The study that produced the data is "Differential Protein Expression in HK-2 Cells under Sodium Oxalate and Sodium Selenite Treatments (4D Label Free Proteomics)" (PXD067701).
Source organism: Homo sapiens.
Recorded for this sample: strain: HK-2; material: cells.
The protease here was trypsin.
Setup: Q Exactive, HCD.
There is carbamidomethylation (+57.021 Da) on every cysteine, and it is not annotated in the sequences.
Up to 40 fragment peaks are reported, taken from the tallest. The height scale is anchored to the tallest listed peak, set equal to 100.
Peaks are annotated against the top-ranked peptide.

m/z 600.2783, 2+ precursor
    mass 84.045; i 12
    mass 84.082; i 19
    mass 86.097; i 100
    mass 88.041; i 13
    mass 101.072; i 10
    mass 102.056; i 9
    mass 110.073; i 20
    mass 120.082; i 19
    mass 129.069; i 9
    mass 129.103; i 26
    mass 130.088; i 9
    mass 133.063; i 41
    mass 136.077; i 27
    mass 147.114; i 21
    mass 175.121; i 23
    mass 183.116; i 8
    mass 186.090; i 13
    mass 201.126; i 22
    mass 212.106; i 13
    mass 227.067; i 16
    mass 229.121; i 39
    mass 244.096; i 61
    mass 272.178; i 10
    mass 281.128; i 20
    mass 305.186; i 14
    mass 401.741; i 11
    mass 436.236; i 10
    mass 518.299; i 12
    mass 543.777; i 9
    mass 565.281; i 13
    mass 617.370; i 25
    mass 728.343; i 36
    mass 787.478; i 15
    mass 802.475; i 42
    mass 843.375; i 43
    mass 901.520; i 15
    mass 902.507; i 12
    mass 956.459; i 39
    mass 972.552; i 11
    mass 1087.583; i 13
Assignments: immonium E-H2O 84.045, immonium L/I 86.097, a1 88.041, immonium Q 101.072, immonium E 102.056, immonium F 120.082, immonium Y 136.077, y1 175.121, internal-LD-CO 201.126, b2-NH3 227.067, internal-LD 229.121, b2 244.096, y3 436.236, y4 565.281, y5 728.343, y6 843.375, y7 956.459
Peptide matches:
- DQLDYENFR - confident, 99%
PTMs: none
Molecular formula: C52H74N14O19
Theoretical neutral mass: 1198.5255 Da
Error: +13.8 ppm
Matched intensity: 56%
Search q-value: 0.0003
Species: Homo sapiens
Precursor neutral mass: 1198.542 Da
Termini: one end was not made by the enzyme